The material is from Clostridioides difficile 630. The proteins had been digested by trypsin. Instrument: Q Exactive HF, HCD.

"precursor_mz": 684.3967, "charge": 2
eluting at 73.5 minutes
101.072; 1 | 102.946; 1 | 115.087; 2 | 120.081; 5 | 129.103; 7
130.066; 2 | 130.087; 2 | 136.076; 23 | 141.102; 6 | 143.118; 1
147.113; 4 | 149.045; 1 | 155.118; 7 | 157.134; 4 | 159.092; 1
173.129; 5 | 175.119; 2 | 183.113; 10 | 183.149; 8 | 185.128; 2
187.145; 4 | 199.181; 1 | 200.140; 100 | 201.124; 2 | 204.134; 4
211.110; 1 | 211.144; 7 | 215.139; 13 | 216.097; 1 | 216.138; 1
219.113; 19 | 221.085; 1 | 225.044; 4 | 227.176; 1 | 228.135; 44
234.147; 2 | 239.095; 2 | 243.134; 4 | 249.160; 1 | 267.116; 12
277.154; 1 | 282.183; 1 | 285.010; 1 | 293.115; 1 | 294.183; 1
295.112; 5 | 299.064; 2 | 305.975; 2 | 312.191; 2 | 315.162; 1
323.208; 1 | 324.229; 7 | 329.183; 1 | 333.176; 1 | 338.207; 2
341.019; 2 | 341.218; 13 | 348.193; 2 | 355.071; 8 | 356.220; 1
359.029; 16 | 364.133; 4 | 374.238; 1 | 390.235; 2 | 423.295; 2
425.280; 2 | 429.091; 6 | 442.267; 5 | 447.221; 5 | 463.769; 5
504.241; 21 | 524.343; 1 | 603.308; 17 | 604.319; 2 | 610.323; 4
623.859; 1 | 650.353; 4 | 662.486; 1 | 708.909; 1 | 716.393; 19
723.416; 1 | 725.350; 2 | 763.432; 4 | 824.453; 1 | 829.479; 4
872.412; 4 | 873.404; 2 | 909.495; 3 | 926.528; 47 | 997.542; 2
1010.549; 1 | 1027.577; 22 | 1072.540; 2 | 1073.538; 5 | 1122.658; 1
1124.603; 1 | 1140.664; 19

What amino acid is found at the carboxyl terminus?
Lysine, K.

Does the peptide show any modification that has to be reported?
No, nothing to report.

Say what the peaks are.
147.11 [y1] | 204.13 [y2] | 333.18 [y3] | 447.22 [y4] | 504.24 [y5] | 603.31 [y6] | 716.39 [y7] | 829.48 [y8] | 926.53 [y9] | 463.77 [y9++] | 1027.58 [y10] | 1140.66 [y11] | 228.14 [b2] | 341.22 [b3] | 442.27 [b4] | 129.10 [y1-H2O] | 130.09 [y1-NH3] | 315.16 [y3-H2O] | 1010.55 [y10-NH3] | 1122.66 [y11-H2O] | 211.11 [b2-NH3] | 323.21 [b3-H2O] | 200.14 [a2] | 183.15 [internal PI-CO] | 187.15 [internal IT-CO] | 199.18 [internal II-CO] | 211.14 [internal PI] | 215.14 [internal IT] | 227.18 [internal II] | 294.18 [internal ITP-H2O] | 312.19 [internal ITP] | 324.23 [internal PIL] | 423.30 [internal PILV]

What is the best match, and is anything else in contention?
1) NIITPILVGNEGK | 99%

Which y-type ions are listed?
y1, y2, y3, y4, y5, y6, y7, y8, y9, y10 and y11.

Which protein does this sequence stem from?
Phosphate butyryltransferase (Phosphotransbutyrylase) (ptb1, Q189Q9), residues 41 to 53.